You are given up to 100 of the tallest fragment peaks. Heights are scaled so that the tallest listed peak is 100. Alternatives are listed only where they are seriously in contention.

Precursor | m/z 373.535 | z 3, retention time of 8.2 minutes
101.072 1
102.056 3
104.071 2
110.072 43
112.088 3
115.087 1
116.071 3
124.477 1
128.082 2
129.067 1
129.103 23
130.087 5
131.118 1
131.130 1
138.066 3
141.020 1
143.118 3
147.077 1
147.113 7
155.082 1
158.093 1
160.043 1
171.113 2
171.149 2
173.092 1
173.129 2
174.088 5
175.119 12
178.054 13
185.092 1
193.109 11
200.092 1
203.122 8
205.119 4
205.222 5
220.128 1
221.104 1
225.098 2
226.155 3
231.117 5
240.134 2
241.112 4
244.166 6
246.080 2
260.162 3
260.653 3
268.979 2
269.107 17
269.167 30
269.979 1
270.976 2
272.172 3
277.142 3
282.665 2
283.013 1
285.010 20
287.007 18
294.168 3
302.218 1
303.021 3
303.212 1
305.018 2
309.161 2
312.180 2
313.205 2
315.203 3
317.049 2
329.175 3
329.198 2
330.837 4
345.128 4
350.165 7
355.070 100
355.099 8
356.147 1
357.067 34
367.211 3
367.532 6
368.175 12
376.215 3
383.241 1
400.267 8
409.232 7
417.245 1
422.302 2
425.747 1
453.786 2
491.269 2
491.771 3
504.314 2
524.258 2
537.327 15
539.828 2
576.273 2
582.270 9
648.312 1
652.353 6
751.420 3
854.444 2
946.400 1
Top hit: HMVVDHRPK
Confidence: very high
PTMs: none
Chemical formula: C48H79N17O12S
Calculated mass: 1117.5815 Da
Intensity explained: 37%
Backbone bonds with an ion: 8 of 8
Protein: RNA-binding protein 27 (RBM27, Q9P2N5)
Protein positions: 968-976
Protein's organism: Homo sapiens
Neutral mass: 1117.583 Da
Marked peaks: 110.072 (immonium H), 112.088 (immonium R-NH3), 129.103 (y1-H2O), 130.087 (y1-NH3), 147.113 (y1), 226.155 (y2-H2O), 241.112 (a2), 244.166 (y2), 260.653 (y4-NH3(2+)), 269.107 (b2), 269.167 (y4(2+)), 350.165 (b3-H2O), 367.211 (y6-H2O(2+)), 367.532 (prec-H2O(3+)), 368.175 (b3), 376.215 (y6(2+)), 383.241 (y3-NH3), 400.267 (y3), 425.747 (y7(2+)), 491.269 (y8(2+)), 537.327 (y4), 582.270 (b5), 652.353 (y5), 751.420 (y6)

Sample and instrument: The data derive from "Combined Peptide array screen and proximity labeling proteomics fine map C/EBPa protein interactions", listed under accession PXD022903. Biological source: Homo sapiens. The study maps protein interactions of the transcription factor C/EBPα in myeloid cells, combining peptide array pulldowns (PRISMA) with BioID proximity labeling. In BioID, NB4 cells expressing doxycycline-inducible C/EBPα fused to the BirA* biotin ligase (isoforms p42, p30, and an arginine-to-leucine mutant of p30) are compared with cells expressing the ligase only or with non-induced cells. Recorded for this sample: strain: NB4; material: cells; extract: neutravidin pulldown of biotinylated proteins; method: BioID, label-free DDA, Q Exactive HF-X. The peptides result from digestion with trypsin. Fragmentation = HCD.